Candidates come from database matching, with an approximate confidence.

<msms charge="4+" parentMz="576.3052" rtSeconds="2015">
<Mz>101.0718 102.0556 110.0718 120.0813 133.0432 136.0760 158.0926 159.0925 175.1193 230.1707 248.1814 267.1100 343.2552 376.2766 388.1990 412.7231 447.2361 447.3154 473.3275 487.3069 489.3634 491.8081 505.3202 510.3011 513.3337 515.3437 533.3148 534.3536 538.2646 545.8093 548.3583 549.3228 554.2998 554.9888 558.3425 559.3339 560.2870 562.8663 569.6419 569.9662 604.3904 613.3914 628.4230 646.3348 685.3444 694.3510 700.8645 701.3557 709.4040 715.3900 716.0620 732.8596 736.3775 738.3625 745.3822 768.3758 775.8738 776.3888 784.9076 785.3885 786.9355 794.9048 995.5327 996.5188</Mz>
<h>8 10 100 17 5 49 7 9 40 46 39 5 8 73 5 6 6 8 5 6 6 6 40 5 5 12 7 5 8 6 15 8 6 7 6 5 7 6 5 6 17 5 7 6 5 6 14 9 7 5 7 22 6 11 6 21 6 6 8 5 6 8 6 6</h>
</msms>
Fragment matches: 376.2766: y1 +K(tmt); 505.3202: y2 +E; 604.3904: y3 +V; 533.3148: b2 +(tmt)-M(ox)R; 732.8596: b10(2+); 768.3758: b11(2+) +A; 487.3069: y2-H2O; 101.0718: imm Q; 102.0556: imm E; 120.0813: imm F; 136.0760: imm Y; 230.1707: cleaved tag
Peptide: (tmt)-M(ox)RDFINQQADAYVEK(tmt) [90%]
Modified residues: a TMT 6/10/11-plex tag on the N-terminus, oxidation on M1 and a TMT 6/10/11-plex tag on K15
Precursor mass error: +3.8 ppm
Protein: Secretogranin-3 (Scg3, P47868)
Protein's organism: Rattus norvegicus
Measured neutral mass: 2301.192 Da

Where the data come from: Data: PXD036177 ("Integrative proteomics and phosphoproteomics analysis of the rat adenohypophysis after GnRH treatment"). Organism of origin: Rattus norvegicus. Recorded for this sample: material: adenohypophysis; multiplexed conditions: negative control and GnRH (gonadorelin) treated. The protease used was trypsin. The mass spectrometer used was Q Exactive HF, with HCD as the fragmentation method.